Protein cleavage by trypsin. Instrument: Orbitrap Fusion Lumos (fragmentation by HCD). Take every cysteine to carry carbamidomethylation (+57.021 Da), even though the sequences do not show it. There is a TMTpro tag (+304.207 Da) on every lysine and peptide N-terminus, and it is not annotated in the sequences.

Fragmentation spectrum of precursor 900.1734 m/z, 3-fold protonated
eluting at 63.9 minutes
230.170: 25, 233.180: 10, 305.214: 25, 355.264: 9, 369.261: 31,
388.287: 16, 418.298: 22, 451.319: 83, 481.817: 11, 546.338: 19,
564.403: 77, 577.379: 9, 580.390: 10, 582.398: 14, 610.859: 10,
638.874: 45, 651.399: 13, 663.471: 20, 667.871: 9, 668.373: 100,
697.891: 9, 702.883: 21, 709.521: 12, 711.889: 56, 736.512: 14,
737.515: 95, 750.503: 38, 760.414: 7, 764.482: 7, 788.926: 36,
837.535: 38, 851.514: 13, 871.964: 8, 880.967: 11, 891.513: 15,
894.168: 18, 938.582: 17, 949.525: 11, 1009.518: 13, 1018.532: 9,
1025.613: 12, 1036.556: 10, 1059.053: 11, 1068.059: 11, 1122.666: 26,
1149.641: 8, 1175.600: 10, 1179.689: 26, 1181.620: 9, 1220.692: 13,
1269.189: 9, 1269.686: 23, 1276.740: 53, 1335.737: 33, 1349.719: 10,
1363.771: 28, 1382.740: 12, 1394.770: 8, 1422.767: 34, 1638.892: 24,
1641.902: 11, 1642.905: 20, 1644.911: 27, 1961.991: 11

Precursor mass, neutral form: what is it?
2697.498 Da, found by subtracting 1.00728 from the m/z and multiplying the difference by 3.

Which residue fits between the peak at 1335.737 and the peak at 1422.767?
The spacing comes out at 87.030. That corresponds to serine (S), residue mass 87.032.

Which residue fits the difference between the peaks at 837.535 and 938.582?
A gap of 101.047 fits threonine (T), residue mass 101.048.

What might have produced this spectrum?
KPQEEDSPGPSTSSVLK
How sure: 99%

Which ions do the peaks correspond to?
305.214	cleaved tag
369.261	b1++
451.319	y1+
481.817	b3++
546.338	b4++
564.403	y2+
610.859	b5++
638.874	y10++
663.471	y3+
668.373	b6++
702.883	b7-H2O++
709.521	a1+
711.889	b7++
737.515	b1+
750.503	y4+
760.414	b8++
788.926	b9++
837.535	y5+
871.964	b11-H2O++
880.967	b11++
894.168	precursor-H2O+++
938.582	y6+
1009.518	b14-H2O++
1018.532	b14++
1025.613	y7+
1059.053	b15-H2O++
1068.059	b15++
1122.666	y8+
1179.689	y9+
1276.740	y10+
1335.737	b6+
1363.771	y11+
1394.770	a7+
1422.767	b7+
1961.991	y16+

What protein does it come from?
Selenoprotein S (SELENOS, Q9BQE4), residues 134 to 150.